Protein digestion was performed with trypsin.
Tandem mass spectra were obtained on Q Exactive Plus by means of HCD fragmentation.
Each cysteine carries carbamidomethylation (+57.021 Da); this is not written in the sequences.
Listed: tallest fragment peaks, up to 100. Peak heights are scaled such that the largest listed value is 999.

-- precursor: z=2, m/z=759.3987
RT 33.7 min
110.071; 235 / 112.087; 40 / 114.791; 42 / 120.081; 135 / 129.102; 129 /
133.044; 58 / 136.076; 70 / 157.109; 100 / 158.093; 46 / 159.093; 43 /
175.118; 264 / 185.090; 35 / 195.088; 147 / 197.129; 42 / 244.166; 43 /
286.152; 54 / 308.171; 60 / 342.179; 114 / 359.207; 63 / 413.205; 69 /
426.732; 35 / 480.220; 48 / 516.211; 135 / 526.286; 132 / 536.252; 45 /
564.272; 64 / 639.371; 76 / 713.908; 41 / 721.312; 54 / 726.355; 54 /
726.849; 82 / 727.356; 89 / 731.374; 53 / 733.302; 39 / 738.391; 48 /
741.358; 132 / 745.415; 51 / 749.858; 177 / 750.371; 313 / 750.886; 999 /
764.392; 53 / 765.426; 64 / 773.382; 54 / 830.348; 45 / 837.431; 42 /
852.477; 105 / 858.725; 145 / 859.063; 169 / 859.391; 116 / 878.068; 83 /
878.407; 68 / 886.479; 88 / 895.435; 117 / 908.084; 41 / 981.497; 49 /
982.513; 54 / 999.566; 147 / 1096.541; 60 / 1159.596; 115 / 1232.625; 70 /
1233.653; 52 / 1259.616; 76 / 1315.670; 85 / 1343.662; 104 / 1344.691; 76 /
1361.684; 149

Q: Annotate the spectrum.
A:
mz,ion
175.118,y1 +R
359.207,y3 +PS
745.415,y6 +IIC
1232.625,y11
1361.684,y12 +E
286.152,b2 +RE
773.382,b7
886.479,b8 +I
999.566,b9 +I
1159.596,b10 +C
1343.662,b12 +PS
157.109,y1-H2O
158.093,y1-NH3
342.179,y3-NH3
750.886,precursor-NH3(2+)
112.087,immonium R-NH3
133.044,immonium C(cam)
136.076,immonium Y

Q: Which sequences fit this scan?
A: REGPYGLIICPSR (high, 99%)

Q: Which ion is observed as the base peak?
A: What appears at m/z 750.886 is precursor-NH3(2+), namely the whole peptide after loss of ammonia.